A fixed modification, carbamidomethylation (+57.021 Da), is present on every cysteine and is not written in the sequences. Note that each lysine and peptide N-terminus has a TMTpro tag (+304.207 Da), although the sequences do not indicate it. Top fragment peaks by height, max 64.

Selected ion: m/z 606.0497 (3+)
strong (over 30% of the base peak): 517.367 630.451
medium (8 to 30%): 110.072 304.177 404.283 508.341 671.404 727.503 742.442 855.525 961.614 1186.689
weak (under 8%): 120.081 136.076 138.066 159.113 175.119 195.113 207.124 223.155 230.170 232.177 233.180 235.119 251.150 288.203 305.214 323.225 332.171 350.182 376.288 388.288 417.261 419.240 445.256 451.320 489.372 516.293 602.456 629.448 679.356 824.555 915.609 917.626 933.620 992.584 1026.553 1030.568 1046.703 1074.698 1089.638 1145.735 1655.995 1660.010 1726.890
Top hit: VIIPPHLAYGK
Confidence in the match: 0.99
Competing matches: none
PTMs: only the fixed ones
Formula: C75[13C]14H144N16[15N]4O19
Mass error: +0.3 ppm
Cleavages seen: 10 of 10
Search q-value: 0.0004
Protein's organism: Python bivittatus
Residues whose order the peaks leave open: none
What each peak is: H immonium (110.072); Y immonium (136.076); internal-PP (195.113); internal-PH-CO (207.124); internal-HL-CO (223.155); internal-PH (235.119); internal-HL (251.150); intact tag (305.214); internal-PPH (332.171); a1 (376.288); b1 (404.283); internal-PHLA (419.240); internal-IPPH (445.256); y1 (451.320); a2 (489.372); y2 (508.341); internal-PPHLA (516.293); b2 (517.367); a3 (602.456); b3 (630.451); y3 (671.404); internal-PPHLAY (679.356); b4 (727.503); y4 (742.442); b5 (824.555); y5 (855.525); a6 (933.620); b6 (961.614); y6 (992.584); a7 (1046.703); b7 (1074.698); y7 (1089.638); b8 (1145.735); y8 (1186.689)

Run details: Source species: Python bivittatus. Experimental condition: material: heart ventricle tissue; mixed: pooled feeding timepoints (TMT multiplex). Digested with trypsin. Acquisition was done on Q Exactive HF-X. Fragment m/z values are singly charged equivalents where a charge could be assigned, and as recorded otherwise.